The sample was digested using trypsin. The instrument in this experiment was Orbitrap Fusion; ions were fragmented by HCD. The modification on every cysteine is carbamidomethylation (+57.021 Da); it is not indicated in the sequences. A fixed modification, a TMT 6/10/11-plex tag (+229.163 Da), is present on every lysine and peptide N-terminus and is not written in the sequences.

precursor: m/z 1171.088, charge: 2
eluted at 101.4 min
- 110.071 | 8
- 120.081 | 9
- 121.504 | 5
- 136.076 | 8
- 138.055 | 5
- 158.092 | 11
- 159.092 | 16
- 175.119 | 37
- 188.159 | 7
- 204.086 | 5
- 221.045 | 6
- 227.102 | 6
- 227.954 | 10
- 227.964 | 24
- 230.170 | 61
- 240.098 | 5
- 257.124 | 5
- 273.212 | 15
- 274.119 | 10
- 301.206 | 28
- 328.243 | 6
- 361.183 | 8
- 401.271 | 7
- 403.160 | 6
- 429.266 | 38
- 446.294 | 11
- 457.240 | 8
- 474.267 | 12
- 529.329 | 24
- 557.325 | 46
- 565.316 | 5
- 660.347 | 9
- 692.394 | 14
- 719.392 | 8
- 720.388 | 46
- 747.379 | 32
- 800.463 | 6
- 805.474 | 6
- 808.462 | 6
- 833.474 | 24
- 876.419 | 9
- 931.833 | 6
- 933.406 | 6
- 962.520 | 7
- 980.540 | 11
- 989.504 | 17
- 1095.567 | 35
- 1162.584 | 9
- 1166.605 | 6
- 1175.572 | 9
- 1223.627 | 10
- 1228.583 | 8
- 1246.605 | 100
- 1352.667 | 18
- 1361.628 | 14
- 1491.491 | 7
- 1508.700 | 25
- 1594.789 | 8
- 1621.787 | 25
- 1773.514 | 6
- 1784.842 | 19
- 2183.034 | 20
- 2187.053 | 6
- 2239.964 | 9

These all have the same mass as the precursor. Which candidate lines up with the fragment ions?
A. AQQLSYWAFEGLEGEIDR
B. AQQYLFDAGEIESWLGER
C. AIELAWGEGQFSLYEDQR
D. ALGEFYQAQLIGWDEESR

AQQYLFDAGEIESWLGER, candidate B. Count the b and y ions that match: 5 for A, 24 for B, 2 for C and 2 for D.

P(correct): 99%
Labelled peaks:
y1: 175.12
y3: 361.18
y4: 474.27
y5: 660.35
y6: 747.38
y7: 876.42
y8: 989.50
y10: 1175.57
y11: 1246.61
y12: 1361.63
y13: 1508.70
y14: 1621.79
y15: 1784.84
b1: 301.21
b2: 429.27
b3: 557.33
b4: 720.39
b5: 833.47
b6: 980.54
b7: 1095.57
b8: 1166.61
b9: 1223.63
b10: 1352.67
b12: 1594.79
y1-17: 158.09
y4-17: 457.24
a1: 273.21
a2: 401.27
a3: 529.33
a4: 692.39
a5: 805.47
internal QQ: 257.12
internal SW: 274.12
internal ESW: 403.16
immonium F: 120.08
immonium Y: 136.08
immonium W: 159.09
whole tag: 230.17